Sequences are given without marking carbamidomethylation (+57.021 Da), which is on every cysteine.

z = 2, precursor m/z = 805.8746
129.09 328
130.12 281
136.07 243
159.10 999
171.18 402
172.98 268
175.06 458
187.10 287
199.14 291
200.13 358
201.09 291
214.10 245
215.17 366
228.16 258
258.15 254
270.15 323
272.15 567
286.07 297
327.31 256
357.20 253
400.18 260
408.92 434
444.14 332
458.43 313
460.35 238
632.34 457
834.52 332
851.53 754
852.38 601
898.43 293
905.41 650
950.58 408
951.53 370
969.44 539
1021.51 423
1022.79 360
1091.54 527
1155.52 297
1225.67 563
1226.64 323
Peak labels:
* 159.10 = W immonium
* 171.18 = b2
* 175.06 = y1
* 270.15 = b3
* 898.43 = y7
* 969.44 = y8
* 1155.52 = y9
Proposed sequence: IGVWWASDTWSM(ox)R [99%]
Mods: oxidation on M12 | Error: -0.1 ppm | Bond coverage: 6 of 12 | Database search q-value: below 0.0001 | From protein: Luciferase-like domain-containing protein (MSMEI_0725, I7F6J0) | Location: 15-27 | Neutral mass: 1609.735 Da

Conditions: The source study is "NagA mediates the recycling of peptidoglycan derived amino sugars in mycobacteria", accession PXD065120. Taxon: Mycolicibacterium smegmatis. Conditions of this sample: material: whole cells; medium: Middlebrook 7H9; time: mid-exponential phase (OD600 0.8); genotype: nagA deletion mutant. Proteolysis was carried out with trypsin. Source instrument: Orbitrap Fusion. MS2 resolution: low (0.5 m/z tolerance).